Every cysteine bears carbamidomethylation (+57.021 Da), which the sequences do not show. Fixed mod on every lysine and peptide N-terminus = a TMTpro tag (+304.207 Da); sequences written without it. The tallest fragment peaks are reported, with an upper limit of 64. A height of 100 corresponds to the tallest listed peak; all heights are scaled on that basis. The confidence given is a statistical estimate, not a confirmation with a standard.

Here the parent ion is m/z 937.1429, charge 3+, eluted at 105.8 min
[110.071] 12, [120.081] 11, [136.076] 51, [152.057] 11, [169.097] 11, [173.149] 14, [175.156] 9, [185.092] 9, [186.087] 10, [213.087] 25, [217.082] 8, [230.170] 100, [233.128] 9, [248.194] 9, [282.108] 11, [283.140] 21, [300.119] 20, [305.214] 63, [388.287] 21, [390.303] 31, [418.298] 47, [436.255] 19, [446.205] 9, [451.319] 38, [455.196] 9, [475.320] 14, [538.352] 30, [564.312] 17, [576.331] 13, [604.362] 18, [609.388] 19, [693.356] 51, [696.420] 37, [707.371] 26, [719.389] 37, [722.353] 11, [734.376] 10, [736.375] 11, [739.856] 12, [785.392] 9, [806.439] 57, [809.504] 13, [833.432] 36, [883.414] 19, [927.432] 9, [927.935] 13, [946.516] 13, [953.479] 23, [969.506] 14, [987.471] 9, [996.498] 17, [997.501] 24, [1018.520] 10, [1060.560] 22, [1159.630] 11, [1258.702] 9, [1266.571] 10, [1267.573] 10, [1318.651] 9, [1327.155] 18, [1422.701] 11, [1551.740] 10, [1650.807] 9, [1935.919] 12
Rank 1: LGEDNINVVEGNEQFISASK + a calcium ion in place of two protons (+37.947 Da) (site open) [90%]
Neutral mass: 2808.407 Da
Fragment annotation: 120.08 imm. F | 305.21 tag ion | 390.30 a1 | 418.30 b1 | 451.32 y1 | 475.32 b2 | 538.35 y2 | 604.36 b3 | 609.39 y3 | 696.42 y4 | 719.39 b4 | 809.50 y5 | 833.43 b5 | 946.52 b6 | 1060.56 b7 | 1159.63 b8 | 1258.70 b9 | 1551.74 y11 | 1650.81 y12

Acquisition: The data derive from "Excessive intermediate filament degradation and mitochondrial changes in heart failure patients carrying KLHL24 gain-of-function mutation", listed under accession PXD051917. organism=Homo sapiens. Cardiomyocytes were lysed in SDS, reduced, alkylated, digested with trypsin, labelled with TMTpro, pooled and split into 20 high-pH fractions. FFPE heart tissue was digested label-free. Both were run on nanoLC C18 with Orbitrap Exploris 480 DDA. Peptides were produced with trypsin as the protease. Fragmentation by HCD; spectra measured on Orbitrap Exploris 480.